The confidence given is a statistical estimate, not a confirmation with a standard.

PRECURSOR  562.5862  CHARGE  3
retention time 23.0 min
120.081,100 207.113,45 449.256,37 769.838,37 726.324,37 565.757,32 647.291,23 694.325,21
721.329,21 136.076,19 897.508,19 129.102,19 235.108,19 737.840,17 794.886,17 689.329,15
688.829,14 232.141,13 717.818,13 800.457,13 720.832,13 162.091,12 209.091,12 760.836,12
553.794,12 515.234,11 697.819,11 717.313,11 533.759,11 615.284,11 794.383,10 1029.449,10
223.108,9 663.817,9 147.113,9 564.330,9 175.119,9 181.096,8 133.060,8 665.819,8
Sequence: FSGTYTC(+57.02)M(+15.99)NTFKGR
Match probability: 0.99
Molecular formula: C72H108N20O23S2
Share of listed intensity explained: 64%
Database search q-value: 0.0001
Neutral mass: 1684.737 Da
Order not shown by the fragments: C7-K12
Fragment ions: {"120.081": "immonium F", "136.076": "immonium Y", "175.119": "y1+", "207.113": "a2+", "232.141": "y2+", "235.108": "b2+", "515.234": "y8++", "533.759": "y9-CH4SO++", "565.757": "y9++", "615.284": "y10-CH4SO++", "647.291": "y10++", "665.819": "y11-CH4SO++", "694.325": "y12-CH4SO++", "697.819": "y11++", "717.313": "y12-H2O++", "717.818": "y12-NH3++", "726.324": "y12++", "737.840": "y13-CH4SO++", "760.836": "y13-H2O++", "769.838": "y13++", "1029.449": "y8+"}

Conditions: Recorded for this sample: run type: standard; material: synthetic tryptic peptide pool. For these measurements the instrument was Orbitrap Fusion ETD and fragmentation was done by HCD. The peptides are synthetic standards.